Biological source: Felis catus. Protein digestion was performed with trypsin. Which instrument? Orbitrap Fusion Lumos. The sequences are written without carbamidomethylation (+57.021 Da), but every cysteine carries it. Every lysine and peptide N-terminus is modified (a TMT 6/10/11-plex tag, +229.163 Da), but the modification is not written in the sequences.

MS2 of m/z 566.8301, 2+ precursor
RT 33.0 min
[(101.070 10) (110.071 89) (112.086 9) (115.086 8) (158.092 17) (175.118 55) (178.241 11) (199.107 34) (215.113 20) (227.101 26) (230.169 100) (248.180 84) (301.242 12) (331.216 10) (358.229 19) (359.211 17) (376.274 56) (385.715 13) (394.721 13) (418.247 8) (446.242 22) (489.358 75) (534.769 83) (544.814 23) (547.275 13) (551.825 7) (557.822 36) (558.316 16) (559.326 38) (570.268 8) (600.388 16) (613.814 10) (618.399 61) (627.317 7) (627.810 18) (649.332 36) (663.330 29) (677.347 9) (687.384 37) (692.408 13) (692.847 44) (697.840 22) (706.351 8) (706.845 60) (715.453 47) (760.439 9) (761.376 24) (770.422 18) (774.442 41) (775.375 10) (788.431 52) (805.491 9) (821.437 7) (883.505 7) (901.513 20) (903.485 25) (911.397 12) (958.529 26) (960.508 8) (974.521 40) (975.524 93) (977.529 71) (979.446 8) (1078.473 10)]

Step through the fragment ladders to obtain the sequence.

A neutral mass of 1131.646 Da follows from the precursor at m/z 566.8301 with charge 2+.

Start at 1.007 (a proton) and follow the b series from the N-terminus:
b1 359.211: +358.204 = E with the terminal +229.16
b2 446.242: +87.031 = S
b3 559.326: +113.084 = L/I
b4 687.384: +128.058 = Q
b5 788.431: +101.047 = T
b6 901.513: +113.082 = L/I
b7 958.529: +57.016 = G
Subtract the last b ion from the whole peptide (MH+, less water): 156.11 = R

The matching sequence is ESIQTLGR, which has a calculated mass of 1131.645 Da. Telling L from I takes more than these masses.

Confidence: 99%
Annotation:
175.118  y1
774.442  y7
359.211  b1
446.242  b2
559.326  b3
687.384  b4
788.431  b5
901.513  b6
958.529  b7
158.092  y1-NH3
215.113  y2-NH3
770.422  b5-H2O
883.505  b6-H2O
331.216  a1
418.247  a2
760.439  a5
557.822  precursor-H2O++
558.316  precursor-NH3++
101.070  immonium Q
112.086  immonium R-NH3
230.169  whole tag